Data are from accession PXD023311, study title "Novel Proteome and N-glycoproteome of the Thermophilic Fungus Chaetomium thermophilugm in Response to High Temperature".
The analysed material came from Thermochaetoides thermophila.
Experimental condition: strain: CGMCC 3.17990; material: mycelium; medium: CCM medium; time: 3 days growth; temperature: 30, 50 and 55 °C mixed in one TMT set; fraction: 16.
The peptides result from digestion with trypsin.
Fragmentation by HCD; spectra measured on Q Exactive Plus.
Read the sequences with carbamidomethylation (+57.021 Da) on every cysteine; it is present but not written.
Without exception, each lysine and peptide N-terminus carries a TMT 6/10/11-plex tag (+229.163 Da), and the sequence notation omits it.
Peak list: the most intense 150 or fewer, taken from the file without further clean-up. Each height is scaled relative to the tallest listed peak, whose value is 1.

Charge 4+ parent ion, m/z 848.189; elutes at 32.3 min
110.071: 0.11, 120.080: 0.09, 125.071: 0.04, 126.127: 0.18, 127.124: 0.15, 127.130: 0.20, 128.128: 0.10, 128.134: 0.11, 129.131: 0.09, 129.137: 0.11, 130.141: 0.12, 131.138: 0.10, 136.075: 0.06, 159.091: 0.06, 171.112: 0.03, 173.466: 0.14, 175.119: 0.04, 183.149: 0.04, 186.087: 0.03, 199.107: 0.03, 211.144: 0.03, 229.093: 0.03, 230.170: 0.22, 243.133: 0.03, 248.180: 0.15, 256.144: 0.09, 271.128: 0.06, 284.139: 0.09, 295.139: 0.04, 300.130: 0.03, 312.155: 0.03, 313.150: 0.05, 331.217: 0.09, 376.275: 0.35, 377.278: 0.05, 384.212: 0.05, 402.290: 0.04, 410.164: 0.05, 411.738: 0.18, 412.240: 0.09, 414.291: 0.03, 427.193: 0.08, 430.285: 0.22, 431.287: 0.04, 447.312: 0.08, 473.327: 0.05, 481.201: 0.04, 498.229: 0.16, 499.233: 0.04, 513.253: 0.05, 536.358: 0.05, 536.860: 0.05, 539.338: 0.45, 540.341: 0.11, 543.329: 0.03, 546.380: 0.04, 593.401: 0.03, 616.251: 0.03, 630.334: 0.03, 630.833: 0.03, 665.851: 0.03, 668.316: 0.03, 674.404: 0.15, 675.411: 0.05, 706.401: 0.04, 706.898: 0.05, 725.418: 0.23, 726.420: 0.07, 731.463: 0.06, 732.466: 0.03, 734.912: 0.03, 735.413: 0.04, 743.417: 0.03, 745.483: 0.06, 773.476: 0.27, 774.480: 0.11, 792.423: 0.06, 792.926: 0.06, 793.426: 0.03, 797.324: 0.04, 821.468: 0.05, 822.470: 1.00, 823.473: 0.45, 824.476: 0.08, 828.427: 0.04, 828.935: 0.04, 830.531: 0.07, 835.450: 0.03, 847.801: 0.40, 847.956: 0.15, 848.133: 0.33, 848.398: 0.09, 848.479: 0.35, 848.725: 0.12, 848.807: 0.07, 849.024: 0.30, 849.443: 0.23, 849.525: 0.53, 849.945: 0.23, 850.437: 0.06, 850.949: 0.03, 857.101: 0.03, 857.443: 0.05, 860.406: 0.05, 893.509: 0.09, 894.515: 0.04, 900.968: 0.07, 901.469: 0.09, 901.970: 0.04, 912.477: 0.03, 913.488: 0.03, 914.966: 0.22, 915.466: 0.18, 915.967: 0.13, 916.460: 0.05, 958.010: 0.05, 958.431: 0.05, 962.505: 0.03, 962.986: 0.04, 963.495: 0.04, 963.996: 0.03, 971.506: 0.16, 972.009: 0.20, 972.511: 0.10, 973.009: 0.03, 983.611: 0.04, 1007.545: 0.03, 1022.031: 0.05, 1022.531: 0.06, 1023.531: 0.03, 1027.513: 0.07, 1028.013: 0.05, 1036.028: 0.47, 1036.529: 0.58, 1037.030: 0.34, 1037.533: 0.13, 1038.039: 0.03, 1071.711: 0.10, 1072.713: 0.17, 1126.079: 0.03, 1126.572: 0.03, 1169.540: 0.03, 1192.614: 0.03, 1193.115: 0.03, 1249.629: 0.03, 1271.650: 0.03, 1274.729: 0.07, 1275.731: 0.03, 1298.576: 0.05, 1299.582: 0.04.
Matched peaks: 110.071 (imm H), 120.080 (imm F), 126.127 (reporter ion), 127.124 (reporter ion), 127.130 (reporter ion), 128.128 (reporter ion), 128.134 (reporter ion), 129.131 (reporter ion), 129.137 (reporter ion), 130.141 (reporter ion), 131.138 (reporter ion), 136.075 (imm Y), 159.091 (imm W), 171.112 (PT-CO internal), 183.149 (PI-CO internal), 186.087 (NA internal), 199.107 (PT internal), 211.144 (PI internal), 229.093 (NN internal), 230.170 (cleaved tag), 243.133 (LE internal), 256.144 (PW-CO internal), 284.139 (PW internal), 295.139 (PTN-H2O internal), 300.130 (NNA internal), 313.150 (PTN internal), 331.217 (b1), 376.275 (y1), 377.278 (y1 isotope), 402.290 (a2), 411.738 (y4++), 412.240 (y4++ isotope), 427.193 (PTNN internal), 430.285 (b2), 431.287 (b2 isotope), 498.229 (PTNNA internal), 499.233 (PTNNA internal isotope), 539.338 (y2), 540.341 (y2 isotope), 674.404 (b4), 675.411 (b4 isotope), 706.401 (b11++), 706.898 (b11++ isotope), 725.418 (y3), 726.420 (y3 isotope), 734.912 (b12++), 735.413 (b12++ isotope), 745.483 (a5), 773.476 (b5), 774.480 (b5 isotope), 792.423 (b13++), 792.926 (b13++ isotope), 793.426 (b13++ 2nd isotope), 822.470 (y4), 823.473 (y4 isotope), 824.476 (y4 2nd isotope), 893.509 (y5), 894.515 (y5 isotope), 914.966 (b15++), 915.466 (b15++ isotope), 915.967 (b15++ 2nd isotope), 916.460 (b15++ 3rd isotope), 962.505 (b16-H2O++), 962.986 (b16-NH3++), 963.495 (b16-NH3++ isotope), 963.996 (b16-NH3++ 2nd isotope), 971.506 (b16++), 972.009 (b16++ isotope), 972.511 (b16++ 2nd isotope), 973.009 (b16++ 3rd isotope), 983.611 (b7), 1007.545 (y6), 1027.513 (b17-NH3++), 1028.013 (b17-NH3++ isotope), 1036.028 (b17++), 1036.529 (b17++ isotope), 1037.030 (b17++ 2nd isotope), 1037.533 (b17++ 3rd isotope), 1126.079 (b19-H2O++), 1126.572 (b19-H2O++ isotope), 1274.729 (b10), 1275.731 (b10 isotope)
ID: TVPFVPISGFHGDNMLEPTNNAPWYK
Estimated probability: 0.99
Calculated monoisotopic mass: 3388.7320 Da
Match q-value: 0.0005
Source protein: Elongation factor 1-alpha (CTHT_0012210, G0S136)
Observed mass: 3388.727 Da
Residues the ladder does not order: P3-F4, P6-I7, S8-F10, N14-M15, P18-N20